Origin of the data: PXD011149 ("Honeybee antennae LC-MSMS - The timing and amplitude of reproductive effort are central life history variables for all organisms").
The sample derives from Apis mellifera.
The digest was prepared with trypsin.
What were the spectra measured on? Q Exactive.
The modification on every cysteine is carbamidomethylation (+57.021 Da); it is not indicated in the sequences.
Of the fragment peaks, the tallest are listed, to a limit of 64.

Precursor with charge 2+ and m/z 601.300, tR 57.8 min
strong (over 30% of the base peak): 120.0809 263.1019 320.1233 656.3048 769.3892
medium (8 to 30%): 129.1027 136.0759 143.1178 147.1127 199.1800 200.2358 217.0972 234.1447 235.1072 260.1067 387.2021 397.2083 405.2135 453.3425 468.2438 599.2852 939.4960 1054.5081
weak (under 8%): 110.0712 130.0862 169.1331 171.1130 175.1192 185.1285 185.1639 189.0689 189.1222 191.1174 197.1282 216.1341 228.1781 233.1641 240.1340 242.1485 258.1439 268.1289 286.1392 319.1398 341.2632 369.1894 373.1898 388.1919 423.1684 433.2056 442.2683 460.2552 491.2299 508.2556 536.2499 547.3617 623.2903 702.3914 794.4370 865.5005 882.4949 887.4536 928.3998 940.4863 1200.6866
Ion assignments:
y1+ +K: 147.1127
y2+ +S: 234.1447
y3+ +Y: 397.2083
y4+ +A: 468.2438
y5+ +M: 599.2852
y6+ +G: 656.3048
y7+ +L: 769.3892
y9+ +GI: 939.4960
b2+ +FD: 263.1019
b3+ +G: 320.1233
b4+ +I: 433.2056
y1-H2O+: 129.1027
y1-NH3+: 130.0862
y2-H2O+: 216.1341
a2+: 235.1072
a4+: 405.2135
internal-GI-CO: 143.1178
internal-GI: 171.1130
internal-GM: 189.0689
internal-GMA: 260.1067
internal-DGI: 286.1392
internal-LGMA: 373.1898
internal-GMAY: 423.1684
imm F: 120.0809
imm Y: 136.0759
Hits:
1. FDGILGMAYSK (prob. 99%)
Chemical formula: C55H84N12O16S | Theoretical neutral mass: 1200.5849 Da | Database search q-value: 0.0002 | Protein's organism: Apis mellifera | Measured neutral mass: 1200.585 Da | Residues whose order the peaks leave open: F1-D2